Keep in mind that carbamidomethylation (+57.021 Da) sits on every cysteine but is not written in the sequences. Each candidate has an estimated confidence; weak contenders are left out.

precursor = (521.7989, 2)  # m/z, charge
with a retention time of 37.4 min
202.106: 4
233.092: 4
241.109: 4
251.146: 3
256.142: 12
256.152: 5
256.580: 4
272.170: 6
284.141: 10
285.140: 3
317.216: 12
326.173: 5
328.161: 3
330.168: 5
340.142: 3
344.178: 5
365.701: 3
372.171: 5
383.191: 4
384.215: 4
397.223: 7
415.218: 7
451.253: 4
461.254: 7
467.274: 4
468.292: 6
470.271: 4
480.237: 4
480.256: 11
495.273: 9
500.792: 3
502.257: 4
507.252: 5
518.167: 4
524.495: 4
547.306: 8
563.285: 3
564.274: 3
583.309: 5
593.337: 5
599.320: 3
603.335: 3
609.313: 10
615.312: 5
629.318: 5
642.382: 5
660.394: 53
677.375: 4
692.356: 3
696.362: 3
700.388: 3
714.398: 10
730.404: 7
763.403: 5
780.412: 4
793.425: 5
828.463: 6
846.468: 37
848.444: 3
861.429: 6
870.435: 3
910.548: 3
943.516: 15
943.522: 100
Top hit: VPWLTEVAK
Confidence: 99%
Lower-ranked matches: none found
Modified residues: none; Molecular formula: C50H79N11O13; Calculated mass: 1041.5859 Da; Matched intensity: 49%; Backbone bonds with an ion: 5 of 8; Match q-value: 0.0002; Protein's organism: Caulobacter vibrioides; Order not shown by the fragments: T5-E6, V7-K9
Peak assignments: 256.142 (internal PW-CO); 284.141 (internal PW); 317.216 (y3); 344.178 (internal LTE); 397.223 (internal PWL); 547.306 (y5); 642.382 (y6-H2O); 660.394 (y6); 828.463 (y7-H2O); 846.468 (y7); 943.522 (y8)

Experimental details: Species sampled: Caulobacter vibrioides NA1000. Recorded for this sample: strain: NA1000; material: whole cells. Peptides were produced with trypsin as the protease. MS used: timsTOF Pro.